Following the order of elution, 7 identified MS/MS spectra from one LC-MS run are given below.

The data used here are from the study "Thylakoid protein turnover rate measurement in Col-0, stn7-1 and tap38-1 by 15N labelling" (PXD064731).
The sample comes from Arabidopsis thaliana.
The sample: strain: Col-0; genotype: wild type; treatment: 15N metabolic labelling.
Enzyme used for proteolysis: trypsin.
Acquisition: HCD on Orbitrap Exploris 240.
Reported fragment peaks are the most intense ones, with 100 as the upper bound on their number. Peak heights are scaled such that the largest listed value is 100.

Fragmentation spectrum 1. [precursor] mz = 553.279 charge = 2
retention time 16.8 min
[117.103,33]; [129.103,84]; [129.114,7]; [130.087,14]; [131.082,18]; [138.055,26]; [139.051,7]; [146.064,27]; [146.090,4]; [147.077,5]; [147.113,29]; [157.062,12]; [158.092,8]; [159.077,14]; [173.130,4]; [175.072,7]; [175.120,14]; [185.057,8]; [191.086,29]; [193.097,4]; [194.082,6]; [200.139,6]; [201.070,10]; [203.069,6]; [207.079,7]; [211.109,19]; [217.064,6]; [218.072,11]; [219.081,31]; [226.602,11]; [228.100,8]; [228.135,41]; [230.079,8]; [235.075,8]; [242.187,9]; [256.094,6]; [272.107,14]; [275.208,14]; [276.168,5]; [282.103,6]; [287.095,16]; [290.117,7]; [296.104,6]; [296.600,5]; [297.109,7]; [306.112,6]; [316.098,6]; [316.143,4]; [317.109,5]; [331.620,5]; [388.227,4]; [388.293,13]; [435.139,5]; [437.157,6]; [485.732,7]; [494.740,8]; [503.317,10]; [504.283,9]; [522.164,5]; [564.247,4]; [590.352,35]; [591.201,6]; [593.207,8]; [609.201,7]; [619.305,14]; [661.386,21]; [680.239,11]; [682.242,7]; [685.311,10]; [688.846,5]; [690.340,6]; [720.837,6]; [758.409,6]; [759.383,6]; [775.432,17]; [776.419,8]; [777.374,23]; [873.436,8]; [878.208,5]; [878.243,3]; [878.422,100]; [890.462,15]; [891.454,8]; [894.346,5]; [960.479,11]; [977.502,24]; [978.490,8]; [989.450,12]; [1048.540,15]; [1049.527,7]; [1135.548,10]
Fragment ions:
ion	m/z
imm R	129.114
y1-NH3	158.092
y1	175.120
a2	200.139
b2-NH3	211.109
b2	228.135
y2	276.168
y9-H2O++	494.740
y4	504.283
y5	619.305
y6	690.340
y7	777.374
y8	878.422
y9-NH3	989.450
Leading candidate: VQTSADEVTR (confident)
Apparently also in the isolation window: MSAM(ox)SSASDNASDLKK, 3+, precursor 553.59. Ions: y1 147.113, b2 219.081, y2 275.208, b3 290.117, y3 388.293, b4 437.157, y4 503.317, y5 590.352, y6 661.386, y7 775.432, y8 890.462

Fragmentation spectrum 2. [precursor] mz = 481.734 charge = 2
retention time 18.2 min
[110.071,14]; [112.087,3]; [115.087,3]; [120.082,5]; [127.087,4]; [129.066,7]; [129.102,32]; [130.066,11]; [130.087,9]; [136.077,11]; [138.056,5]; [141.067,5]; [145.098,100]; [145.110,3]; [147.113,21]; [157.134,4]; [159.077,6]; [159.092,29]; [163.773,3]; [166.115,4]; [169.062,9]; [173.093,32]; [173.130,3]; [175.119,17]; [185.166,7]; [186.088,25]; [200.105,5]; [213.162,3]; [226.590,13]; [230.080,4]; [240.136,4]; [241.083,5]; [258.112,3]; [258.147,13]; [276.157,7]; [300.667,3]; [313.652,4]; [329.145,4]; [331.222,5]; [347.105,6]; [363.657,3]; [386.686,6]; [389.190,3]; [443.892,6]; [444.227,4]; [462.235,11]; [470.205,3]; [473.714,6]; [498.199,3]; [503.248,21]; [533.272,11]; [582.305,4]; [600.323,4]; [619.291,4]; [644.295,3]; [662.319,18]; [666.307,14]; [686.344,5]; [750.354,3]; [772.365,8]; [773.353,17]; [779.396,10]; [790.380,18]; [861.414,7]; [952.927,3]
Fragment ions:
ion	m/z
y1-H2O	129.102
y1-NH3	130.087
a2	145.098
y1	147.113
imm W	159.092
b2	173.093
int(AQ)	200.105
int(QE)	258.112
y2-H2O	258.147
y2	276.157
int(AQE)	329.145
y6-H2O++	386.686
y3-H2O	444.227
y3	462.235
y4	533.272
y5-H2O	644.295
y5	662.319
y6-H2O	772.365
y6-NH3	773.353
y6	790.380
y7	861.414
Leading candidate: TAQEAWEK (confident)

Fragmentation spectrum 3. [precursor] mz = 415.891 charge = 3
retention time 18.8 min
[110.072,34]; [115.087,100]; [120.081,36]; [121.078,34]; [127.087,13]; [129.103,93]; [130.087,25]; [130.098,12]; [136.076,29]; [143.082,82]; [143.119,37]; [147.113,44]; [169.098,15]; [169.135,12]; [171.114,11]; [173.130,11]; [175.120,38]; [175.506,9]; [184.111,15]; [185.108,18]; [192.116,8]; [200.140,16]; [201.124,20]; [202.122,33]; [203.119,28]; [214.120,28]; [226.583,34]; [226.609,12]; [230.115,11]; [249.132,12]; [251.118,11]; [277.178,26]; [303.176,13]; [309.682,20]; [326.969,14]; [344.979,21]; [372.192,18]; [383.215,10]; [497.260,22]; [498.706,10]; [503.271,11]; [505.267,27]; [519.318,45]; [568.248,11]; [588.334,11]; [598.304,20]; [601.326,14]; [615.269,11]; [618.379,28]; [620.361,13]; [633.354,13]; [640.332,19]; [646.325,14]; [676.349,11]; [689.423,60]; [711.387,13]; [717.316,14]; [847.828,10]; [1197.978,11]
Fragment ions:
ion	m/z
imm H	110.072
imm F	120.081
y1	175.120
y4++	249.132
y3	383.215
y4	497.260
y5	598.304
y6	711.387
Leading candidate: KFMQLTNAHR (probable)

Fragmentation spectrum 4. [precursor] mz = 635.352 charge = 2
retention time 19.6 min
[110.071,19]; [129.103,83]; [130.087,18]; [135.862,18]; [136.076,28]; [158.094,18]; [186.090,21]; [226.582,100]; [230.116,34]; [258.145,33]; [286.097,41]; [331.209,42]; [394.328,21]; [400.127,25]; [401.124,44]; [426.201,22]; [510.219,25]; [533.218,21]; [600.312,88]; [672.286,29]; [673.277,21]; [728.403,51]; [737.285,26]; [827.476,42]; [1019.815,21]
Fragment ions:
ion	m/z
a2	158.094
b2	186.090
int(SGL)	258.145
y3	331.209
b5-NH3	426.201
y6	600.312
y7	728.403
y8	827.476
Leading candidate: ANSGLVKPGDVGR (probable)

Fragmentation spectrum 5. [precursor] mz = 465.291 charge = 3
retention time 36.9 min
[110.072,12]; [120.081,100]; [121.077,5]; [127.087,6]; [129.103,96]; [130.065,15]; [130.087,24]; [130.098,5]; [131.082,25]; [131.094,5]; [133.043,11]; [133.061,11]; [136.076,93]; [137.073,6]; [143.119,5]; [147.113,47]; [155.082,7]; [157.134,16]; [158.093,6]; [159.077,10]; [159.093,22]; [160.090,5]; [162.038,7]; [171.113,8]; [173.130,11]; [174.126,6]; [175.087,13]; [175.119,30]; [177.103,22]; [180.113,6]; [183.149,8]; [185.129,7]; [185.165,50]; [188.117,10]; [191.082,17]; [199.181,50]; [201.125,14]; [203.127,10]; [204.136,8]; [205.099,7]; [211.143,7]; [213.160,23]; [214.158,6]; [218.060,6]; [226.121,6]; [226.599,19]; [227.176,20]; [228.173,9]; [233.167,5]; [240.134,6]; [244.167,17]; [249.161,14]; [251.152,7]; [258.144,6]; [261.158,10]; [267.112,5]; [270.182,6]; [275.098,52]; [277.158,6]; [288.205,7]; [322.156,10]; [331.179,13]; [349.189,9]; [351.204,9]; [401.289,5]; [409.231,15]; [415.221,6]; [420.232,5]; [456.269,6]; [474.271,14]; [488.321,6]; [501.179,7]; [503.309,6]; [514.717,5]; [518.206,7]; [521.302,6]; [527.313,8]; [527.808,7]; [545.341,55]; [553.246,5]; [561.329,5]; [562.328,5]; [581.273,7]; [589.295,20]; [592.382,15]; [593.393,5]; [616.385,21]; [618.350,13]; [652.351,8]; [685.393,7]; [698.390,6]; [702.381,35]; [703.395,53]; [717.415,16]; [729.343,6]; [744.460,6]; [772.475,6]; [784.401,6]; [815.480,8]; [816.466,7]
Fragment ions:
ion	m/z
y1-NH3	158.093
y1	175.119
b2-NH3	211.143
b2	228.173
y2	288.205
y3	401.289
y4	488.321
y11++	527.313
y5	545.341
b6	592.382
y6	616.385
y7-H2O	685.393
Leading candidate: VKIPPGVSAGSILR (probable)

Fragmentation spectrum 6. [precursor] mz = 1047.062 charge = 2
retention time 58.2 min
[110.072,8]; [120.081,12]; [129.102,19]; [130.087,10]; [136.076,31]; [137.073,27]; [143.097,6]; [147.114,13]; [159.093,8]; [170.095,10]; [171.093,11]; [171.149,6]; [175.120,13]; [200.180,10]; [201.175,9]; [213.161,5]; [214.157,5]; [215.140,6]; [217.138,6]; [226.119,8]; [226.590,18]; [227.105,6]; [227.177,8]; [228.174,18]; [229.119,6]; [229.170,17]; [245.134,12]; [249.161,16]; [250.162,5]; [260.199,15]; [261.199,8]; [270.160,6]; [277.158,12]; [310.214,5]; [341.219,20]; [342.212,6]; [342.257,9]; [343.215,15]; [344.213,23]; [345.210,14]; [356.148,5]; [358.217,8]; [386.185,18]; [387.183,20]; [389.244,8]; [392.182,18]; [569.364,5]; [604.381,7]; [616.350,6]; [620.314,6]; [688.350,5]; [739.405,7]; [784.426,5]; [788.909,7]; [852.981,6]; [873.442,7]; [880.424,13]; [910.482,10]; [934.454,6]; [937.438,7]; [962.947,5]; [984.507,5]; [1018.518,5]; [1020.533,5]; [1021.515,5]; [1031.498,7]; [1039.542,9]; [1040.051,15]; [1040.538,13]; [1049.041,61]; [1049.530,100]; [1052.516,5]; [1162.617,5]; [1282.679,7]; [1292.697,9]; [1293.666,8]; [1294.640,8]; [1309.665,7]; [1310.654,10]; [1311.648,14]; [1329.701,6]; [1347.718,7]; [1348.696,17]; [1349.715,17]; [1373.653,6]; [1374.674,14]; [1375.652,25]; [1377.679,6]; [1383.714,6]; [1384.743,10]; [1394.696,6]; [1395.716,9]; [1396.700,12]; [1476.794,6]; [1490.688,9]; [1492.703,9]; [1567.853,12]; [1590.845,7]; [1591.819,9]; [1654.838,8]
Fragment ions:
ion	m/z
y1-H2O	129.102
y1-NH3	130.087
imm Y	136.076
y1	147.114
a2	249.161
y2	260.199
b2	277.158
y3	389.244
b3	392.182
y12-NH3	1329.701
b12	1377.679
b14	1591.819
Leading candidate: YIDLNKGEDSEILTLELK (probable)

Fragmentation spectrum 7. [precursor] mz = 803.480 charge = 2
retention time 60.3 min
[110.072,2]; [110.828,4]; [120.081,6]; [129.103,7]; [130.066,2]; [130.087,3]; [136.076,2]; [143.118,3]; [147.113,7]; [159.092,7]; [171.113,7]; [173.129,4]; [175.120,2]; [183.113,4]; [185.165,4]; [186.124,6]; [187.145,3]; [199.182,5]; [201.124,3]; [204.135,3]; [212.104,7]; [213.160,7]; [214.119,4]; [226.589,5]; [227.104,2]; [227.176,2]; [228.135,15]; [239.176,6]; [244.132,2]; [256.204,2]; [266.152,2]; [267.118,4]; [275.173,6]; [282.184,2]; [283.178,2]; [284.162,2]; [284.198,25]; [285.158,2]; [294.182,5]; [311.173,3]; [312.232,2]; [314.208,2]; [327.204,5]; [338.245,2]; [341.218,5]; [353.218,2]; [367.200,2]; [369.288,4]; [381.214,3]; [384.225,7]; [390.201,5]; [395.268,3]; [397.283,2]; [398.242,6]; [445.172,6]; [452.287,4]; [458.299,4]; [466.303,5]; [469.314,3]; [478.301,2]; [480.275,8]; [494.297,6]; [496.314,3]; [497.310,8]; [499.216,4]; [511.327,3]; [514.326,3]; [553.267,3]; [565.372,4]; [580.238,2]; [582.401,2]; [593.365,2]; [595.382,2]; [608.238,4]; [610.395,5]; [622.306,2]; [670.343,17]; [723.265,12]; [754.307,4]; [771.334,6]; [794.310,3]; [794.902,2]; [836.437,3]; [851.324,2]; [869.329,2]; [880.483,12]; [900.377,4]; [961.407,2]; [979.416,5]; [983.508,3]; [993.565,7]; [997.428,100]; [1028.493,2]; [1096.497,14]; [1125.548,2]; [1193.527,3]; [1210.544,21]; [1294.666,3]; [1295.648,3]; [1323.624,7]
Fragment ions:
ion	m/z
y1-H2O	129.103
y1-NH3	130.087
y1	147.113
a2	185.165
b2	213.160
b3	312.232
b4-H2O	395.268
b5-H2O	496.314
b5	514.326
b6-H2O	595.382
y6	670.343
y8	880.483
y9	993.565
Leading candidate: VLVTTVIPLPPAEEK (probable)